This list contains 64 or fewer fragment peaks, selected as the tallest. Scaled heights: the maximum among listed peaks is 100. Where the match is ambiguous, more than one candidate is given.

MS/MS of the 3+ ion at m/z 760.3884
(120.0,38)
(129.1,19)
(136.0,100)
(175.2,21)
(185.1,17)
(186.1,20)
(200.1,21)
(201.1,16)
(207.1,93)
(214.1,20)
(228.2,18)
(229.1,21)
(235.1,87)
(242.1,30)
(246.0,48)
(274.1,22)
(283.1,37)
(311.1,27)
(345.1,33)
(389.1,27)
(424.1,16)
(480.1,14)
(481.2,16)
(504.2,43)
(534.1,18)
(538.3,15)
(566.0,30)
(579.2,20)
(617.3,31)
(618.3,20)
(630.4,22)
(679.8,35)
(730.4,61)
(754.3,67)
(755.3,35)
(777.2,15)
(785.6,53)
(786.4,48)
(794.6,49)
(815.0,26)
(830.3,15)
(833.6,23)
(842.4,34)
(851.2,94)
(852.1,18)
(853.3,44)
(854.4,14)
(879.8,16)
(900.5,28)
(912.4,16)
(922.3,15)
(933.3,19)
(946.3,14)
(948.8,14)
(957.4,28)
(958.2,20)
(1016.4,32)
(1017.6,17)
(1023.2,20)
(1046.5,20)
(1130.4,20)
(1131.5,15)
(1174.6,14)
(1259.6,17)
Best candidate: AYMNVLQTVENYVHIDITR (very strong)
PTMs: none
Formula: C101H159N27O31S
Monoisotopic mass: 2278.1416 Da
Mass error: +0.8 ppm
Explained intensity: 55%
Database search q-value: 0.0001
Organism: Drosophila melanogaster
Precursor neutral mass: 2278.143 Da
Matched peaks: 175.2 (y1+ +R) | 389.1 (y3+ +IT) | 504.2 (y4+ +D) | 617.3 (y5+ +I) | 754.3 (y6+ +H) | 853.3 (y7+ +V) | 1016.4 (y8+ +Y) | 1130.4 (y9+ +N) | 566.0 (y9++) | 1259.6 (y10+ +E) | 630.4 (y10++) | 679.8 (y11++ +V) | 730.4 (y12++ +T) | 794.6 (y13++ +Q) | 851.2 (y14++ +L) | 900.5 (y15++ +V) | 957.4 (y16++ +N) | 1023.2 (y17++ +M) | 235.1 (b2+ +AY) | 480.1 (b4+ +MN) | 579.2 (b5+ +V) | 946.3 (b16++) | 207.1 (a2+) | 879.8 (b15-NH3++ or b15-H2O++) | 136.0 (imm(Y)) | 755.3 (y6+ M+1) | 854.4 (y7+ M+1)

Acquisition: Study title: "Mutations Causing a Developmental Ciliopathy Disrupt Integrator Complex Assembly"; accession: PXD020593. The study's record names Drosophila melanogaster and Homo sapiens. Sample conditions: strain: S2. Proteolysis: trypsin. Instrument of acquisition: Orbitrap Fusion. MS2 resolution: low (0.5 m/z tolerance).